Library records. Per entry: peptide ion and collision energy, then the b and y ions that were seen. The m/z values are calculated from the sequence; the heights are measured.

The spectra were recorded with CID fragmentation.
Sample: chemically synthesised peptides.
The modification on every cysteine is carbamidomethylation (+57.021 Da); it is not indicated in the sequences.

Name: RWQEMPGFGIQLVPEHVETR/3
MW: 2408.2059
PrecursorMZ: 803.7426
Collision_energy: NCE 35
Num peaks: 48
236.127 1 b3²⁺
276.167 43 y2
321.172 20 y5²⁺
343.188 1 b2
366.168 2 b5²⁺
405.209 21 y3
434.220 140 y7²⁺
443.205 2 b7²⁺
471.246 14 b3
483.754 41 y8²⁺
504.278 24 y4
516.740 14 b8²⁺
540.296 13 y9²⁺
545.250 57 b9²⁺
600.289 92 b4
601.792 86 b10²⁺
604.325 31 y10²⁺
641.337 48 y5
660.867 2 y11²⁺
665.822 165 b11²⁺
722.364 484 b12²⁺
731.329 160 b5
762.912 48 y13²⁺
770.379 20 y6
771.898 323 b13²⁺
791.423 8 y14²⁺
820.424 4 b14²⁺
828.382 7 b6
839.949 43 y15²⁺
867.432 999 y7
885.404 22 b7
953.475 26 b16²⁺
966.500 173 y8
1003.009 29 b17²⁺
1032.472 52 b8
1067.531 136 b18²⁺
1079.584 84 y9
1089.493 94 b9
1127.060 7 y19²⁺
1202.578 73 b10
1207.643 62 y10
1320.727 2 y11
1330.636 30 b11
1377.749 5 y12
1443.720 28 b12
1542.789 46 b13
1581.838 1 y14
1768.884 2 b15

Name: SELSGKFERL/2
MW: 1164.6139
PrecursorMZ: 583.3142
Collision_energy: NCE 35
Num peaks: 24
217.082 200 b2
288.203 70 y2
330.166 68 b3
346.708 19 y5²⁺
375.195 51 b7²⁺
375.219 51 y6²⁺
417.198 224 b4
417.246 224 y3
418.735 314 y7²⁺
439.716 2 b8²⁺
474.219 55 b5
475.277 999 y8²⁺
517.767 792 b9²⁺
539.798 83 y9²⁺
564.314 365 y4
602.314 26 b6
692.409 95 y5
749.383 387 b7
749.430 387 y6
836.462 491 y7
878.425 59 b8
949.547 165 y8
1034.526 9 b9
1078.589 1 y9

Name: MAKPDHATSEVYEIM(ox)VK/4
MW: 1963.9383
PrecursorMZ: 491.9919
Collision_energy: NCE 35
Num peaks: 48
147.113 9 y1
166.094 1 b3²⁺
197.112 5 y3²⁺
203.085 4 b2
227.444 9 b6³⁺
246.181 24 y2
251.123 3 b7³⁺
253.654 25 y4²⁺
272.133 2 b5²⁺
313.817 3 b9³⁺
318.175 29 y5²⁺
331.180 3 b3
340.663 10 b6²⁺
356.831 17 b10³⁺
376.181 3 b7²⁺
389.854 48 b11³⁺
393.217 79 y3
399.707 520 y6²⁺
428.233 37 b4
444.208 151 b12³⁺
449.241 38 y7²⁺
470.221 21 b9²⁺
474.903 33 y12³⁺
506.301 301 y4
513.245 4 y13³⁺
524.917 33 b14³⁺
534.743 408 b10²⁺
543.260 2 b5
545.596 6 y14³⁺
573.929 21 b15³⁺
584.277 999 b11²⁺
588.294 14 y15³⁺
607.802 44 y10²⁺
611.973 17 y16³⁺
635.343 411 y5
643.321 12 y11²⁺
665.808 349 b12²⁺
680.318 5 b6
730.330 123 b13²⁺
751.356 1 b7
769.364 1 y13²⁺
786.872 8 b14²⁺
798.407 162 y6
852.403 2 b8
897.475 3 y7
939.435 1 b9
1068.478 1 b10
1167.546 1 b11

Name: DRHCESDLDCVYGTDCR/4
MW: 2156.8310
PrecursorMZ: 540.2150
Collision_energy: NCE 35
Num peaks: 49
168.078 2 y2²⁺
175.119 26 y1
205.101 3 b3²⁺
262.438 25 b6³⁺
272.135 22 b2
276.116 22 y4²⁺
285.116 11 b4²⁺
304.626 42 y5²⁺
335.150 51 y2
338.475 22 b8³⁺
349.637 13 b5²⁺
376.817 263 b9³⁺
386.158 218 y6²⁺
393.153 37 b6²⁺
409.194 34 b3
430.161 191 b10³⁺
435.692 56 y7²⁺
450.177 115 y3
463.184 324 b11³⁺
507.209 111 b8²⁺
515.708 23 y8²⁺
517.538 479 b12³⁺
551.224 72 y4
564.722 47 b9²⁺
569.225 58 b4
570.228 72 b14³⁺
573.221 91 y9²⁺
608.246 319 y5
608.570 319 b15³⁺
629.575 34 y15³⁺
629.763 34 y10²⁺
644.738 724 b10²⁺
661.914 67 b16³⁺
687.277 61 y11²⁺
694.272 999 b11²⁺
698.267 29 b5
730.793 14 y12²⁺
771.309 236 y6
775.804 90 b12²⁺
785.299 16 b6
795.314 27 y13²⁺
804.314 40 b13²⁺
854.838 3 b14²⁺
870.377 19 y7
900.326 9 b7
912.352 7 b15²⁺
943.859 1 y15²⁺
1013.411 6 b8
1128.438 5 b9

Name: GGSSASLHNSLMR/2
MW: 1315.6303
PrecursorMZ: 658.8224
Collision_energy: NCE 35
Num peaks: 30
202.082 5 b3
289.114 16 b4
306.159 61 y2
349.167 9 b8²⁺
360.151 31 b5
379.192 71 y6²⁺
406.188 1 b9²⁺
419.243 68 y3
435.734 45 y7²⁺
447.183 21 b6
479.250 157 y8²⁺
506.246 232 b11²⁺
506.276 232 y4
514.769 152 y9²⁺
558.285 225 y10²⁺
560.267 33 b7
601.801 233 y11²⁺
620.318 535 y5
630.312 58 y12²⁺
697.326 233 b8
757.377 999 y6
811.369 102 b9
870.461 315 y7
898.401 41 b10
957.493 546 y8
1011.485 70 b11
1028.531 111 y9
1115.563 25 y10
1142.526 119 b12
1202.595 3 y11

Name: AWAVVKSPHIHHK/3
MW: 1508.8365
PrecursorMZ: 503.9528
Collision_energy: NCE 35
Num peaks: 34
147.113 4 y1
211.119 4 y3²⁺
258.124 228 b2
284.172 19 y2
328.200 10 b6²⁺
329.161 100 b3
336.190 24 y5²⁺
371.716 5 b7²⁺
384.717 17 y6²⁺
420.242 36 b8²⁺
421.231 33 y3
428.229 120 b4
428.233 120 y7²⁺
492.280 380 y8²⁺
527.298 40 b5
534.315 40 y4
541.815 176 y9²⁺
545.314 12 b10²⁺
591.349 273 y10²⁺
613.843 33 b11²⁺
626.867 999 y11²⁺
655.393 36 b6
671.374 11 y5
682.373 131 b12²⁺
719.907 18 y12²⁺
742.425 5 b7
768.426 18 y6
839.477 6 b8
855.458 21 y7
976.536 3 b9
983.553 2 y8
1082.622 1 y9
1089.620 2 b10
1226.679 2 b11